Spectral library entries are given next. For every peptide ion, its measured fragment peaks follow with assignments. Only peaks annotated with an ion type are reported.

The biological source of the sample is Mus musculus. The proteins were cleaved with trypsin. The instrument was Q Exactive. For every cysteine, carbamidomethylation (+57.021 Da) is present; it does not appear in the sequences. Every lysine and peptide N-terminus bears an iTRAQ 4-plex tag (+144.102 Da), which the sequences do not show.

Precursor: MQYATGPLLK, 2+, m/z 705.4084
136.076 25 imm. Y
145.108 67 intact tag
248.154 11 a1
268.165 7 internal GPL
276.149 22 b1
291.214 100 y1
404.209 29 b2
404.298 46 y2
539.277 22 a3
567.271 32 b3
614.436 30 y4
638.308 20 b4
671.457 31 y5
739.356 8 b5
772.505 27 y6
843.543 17 y7
1006.607 15 y8
Match confidence: high, 99%

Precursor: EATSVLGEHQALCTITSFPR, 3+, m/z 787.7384
101.071 12 imm. Q
110.071 100 imm. H
120.081 24 imm. F
133.043 12 imm. C(cam)
145.109 27 intact tag
175.119 44 y1
246.157 13 a1
255.145 34 y2-NH3
266.124 21 internal HQ
272.171 27 y2
274.152 17 b1
428.226 12 b3-H2O
446.232 17 b3
515.258 36 b4-H2O
533.269 34 b4
534.776 26 b9²⁺
598.805 41 b10²⁺
604.342 11 a5
607.320 17 y5
614.327 54 b5-H2O
632.336 41 b5
634.324 23 b11²⁺
745.421 33 b6
802.441 29 b7
821.453 30 y7
931.485 54 b8
981.482 65 y8
1094.566 58 y9
1165.603 70 y10
1276.636 15 y11-NH3
1293.663 38 y11
Match confidence: high, 99%